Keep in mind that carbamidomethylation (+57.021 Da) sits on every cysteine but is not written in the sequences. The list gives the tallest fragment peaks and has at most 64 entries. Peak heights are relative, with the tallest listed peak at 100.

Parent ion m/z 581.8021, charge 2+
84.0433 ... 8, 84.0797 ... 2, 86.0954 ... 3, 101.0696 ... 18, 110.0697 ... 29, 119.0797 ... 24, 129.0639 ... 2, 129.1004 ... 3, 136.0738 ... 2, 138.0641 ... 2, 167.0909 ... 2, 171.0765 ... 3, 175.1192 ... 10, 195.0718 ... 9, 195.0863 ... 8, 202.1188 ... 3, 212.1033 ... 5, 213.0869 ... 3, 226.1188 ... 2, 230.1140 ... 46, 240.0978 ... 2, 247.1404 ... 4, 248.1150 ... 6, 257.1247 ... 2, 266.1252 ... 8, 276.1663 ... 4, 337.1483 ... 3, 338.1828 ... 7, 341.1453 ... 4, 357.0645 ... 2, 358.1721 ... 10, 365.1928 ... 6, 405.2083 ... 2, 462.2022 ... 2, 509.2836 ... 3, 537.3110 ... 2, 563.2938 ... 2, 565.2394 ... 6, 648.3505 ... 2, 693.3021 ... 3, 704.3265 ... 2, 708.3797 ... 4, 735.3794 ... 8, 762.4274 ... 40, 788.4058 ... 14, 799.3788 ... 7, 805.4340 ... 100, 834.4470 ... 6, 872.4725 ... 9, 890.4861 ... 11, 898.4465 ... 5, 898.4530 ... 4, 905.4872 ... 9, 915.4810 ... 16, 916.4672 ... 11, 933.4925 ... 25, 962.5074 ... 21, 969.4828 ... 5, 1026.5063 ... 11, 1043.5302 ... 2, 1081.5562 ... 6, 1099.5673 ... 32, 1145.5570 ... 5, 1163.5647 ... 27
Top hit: TQQPQAK(carb)YR
Chance of being right: 90%
Close rivals: none in contention
Monoisotopic mass: 1161.5891 Da; Precursor mass error: +0.5 ppm; Explained intensity: 43%; Backbone bonds with an ion: 6 of 8; Observed mass: 1161.590 Da; Residues the ladder does not order: T1-Q2, Q5-A6
Explained peaks:
84.0433 ... 8 (immonium Q-NH3), 84.0797 ... 2 (n/a), 86.0954 ... 3 (n/a), 101.0696 ... 18 (immonium Q), 110.0697 ... 29 (n/a), 119.0797 ... 24 (n/a), 129.0639 ... 2 (n/a), 129.1004 ... 3 (n/a), 136.0738 ... 2 (immonium Y), 138.0641 ... 2 (n/a), 167.0909 ... 2 (n/a), 171.0765 ... 3 (n/a), 175.1192 ... 10 (y1+), 195.0718 ... 9 (n/a), 195.0863 ... 8 (n/a), 202.1188 ... 3 (a2+), 212.1033 ... 5 (b2-H2O+), 213.0869 ... 3 (b2-NH3+), 226.1188 ... 2 (n/a), 230.1140 ... 46 (b2+), 240.0978 ... 2 (n/a), 247.1404 ... 4 (n/a), 248.1150 ... 6 (n/a), 257.1247 ... 2 (n/a), 266.1252 ... 8 (n/a), 276.1663 ... 4 (n/a), 337.1483 ... 3 (n/a), 338.1828 ... 7 (y2+), 341.1453 ... 4 (b3-NH3+), 357.0645 ... 2 (n/a), 358.1721 ... 10 (b3+), 365.1928 ... 6 (n/a), 405.2083 ... 2 (n/a), 462.2022 ... 2 (n/a), 509.2836 ... 3 (y3+), 537.3110 ... 2 (n/a), 563.2938 ... 2 (y4-NH3+), 565.2394 ... 6 (n/a), 648.3505 ... 2 (n/a), 693.3021 ... 3 (n/a), 704.3265 ... 2 (n/a), 708.3797 ... 4 (y5+), 735.3794 ... 8 (n/a), 762.4274 ... 40 (n/a), 788.4058 ... 14 (y6-NH3+), 799.3788 ... 7 (n/a), 805.4340 ... 100 (y6+), 834.4470 ... 6 (n/a), 872.4725 ... 9 (n/a), 890.4861 ... 11 (n/a), 898.4465 ... 5 (n/a), 898.4530 ... 4 (n/a), 905.4872 ... 9 (n/a), 915.4810 ... 16 (n/a), 916.4672 ... 11 (y7-NH3+), 933.4925 ... 25 (y7+), 962.5074 ... 21 (n/a), 969.4828 ... 5 (n/a), 1026.5063 ... 11 (n/a), 1043.5302 ... 2 (n/a), 1081.5562 ... 6 (n/a), 1099.5673 ... 32 (n/a), 1145.5570 ... 5 (n/a), 1163.5647 ... 27 (n/a)

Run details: The biological source of the sample is Enterobacter cloacae. Sample conditions: strain: ATCC 23355; material: cell lysate; extract: streptavidin enrichment of click-labelled proteins. For digestion, trypsin was used. MS instrument: Q Exactive Plus. Fragment m/z values are singly charged equivalents where a charge could be assigned, and as recorded otherwise.